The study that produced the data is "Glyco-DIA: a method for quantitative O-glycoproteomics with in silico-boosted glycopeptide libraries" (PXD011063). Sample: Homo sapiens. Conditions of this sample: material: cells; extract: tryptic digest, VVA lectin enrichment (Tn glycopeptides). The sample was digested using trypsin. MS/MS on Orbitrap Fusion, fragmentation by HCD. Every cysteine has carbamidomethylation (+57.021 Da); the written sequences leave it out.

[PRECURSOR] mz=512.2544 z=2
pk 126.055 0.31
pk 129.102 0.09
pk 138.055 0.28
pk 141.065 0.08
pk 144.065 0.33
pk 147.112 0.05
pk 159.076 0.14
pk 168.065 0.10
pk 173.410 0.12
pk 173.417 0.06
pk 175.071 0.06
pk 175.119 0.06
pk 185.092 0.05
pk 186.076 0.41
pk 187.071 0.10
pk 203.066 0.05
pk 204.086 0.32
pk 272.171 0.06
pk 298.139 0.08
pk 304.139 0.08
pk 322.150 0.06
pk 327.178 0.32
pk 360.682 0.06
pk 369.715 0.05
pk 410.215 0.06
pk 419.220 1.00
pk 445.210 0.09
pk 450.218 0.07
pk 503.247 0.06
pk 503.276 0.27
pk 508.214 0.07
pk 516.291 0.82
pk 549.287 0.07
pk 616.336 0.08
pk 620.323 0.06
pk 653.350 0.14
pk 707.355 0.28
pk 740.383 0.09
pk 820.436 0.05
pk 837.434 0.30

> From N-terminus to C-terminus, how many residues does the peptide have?
A total of 9 residues.

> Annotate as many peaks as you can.
175.119: y1; 272.171: y2; 516.291: y4; 653.350: y5; 327.178: y5^2+; 740.383: y6; 837.434: y7; 419.220: y7^2+; 187.071: b2; 508.214: b5; 410.215: y7-H2O^2+; 159.076: a2; 503.247: prec-H2O^2+; 185.092: int PS; 304.139: int PSH-H2O; 322.150: int PSH

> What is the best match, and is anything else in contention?
GEPSHPFPR
Posterior probability: 0.99

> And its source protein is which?
Multiple epidermal growth factor-like domains protein 9 (MEGF9, Q9H1U4), residues 61 to 69.

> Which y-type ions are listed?
y1, y2, y4, y5, y6 and y7.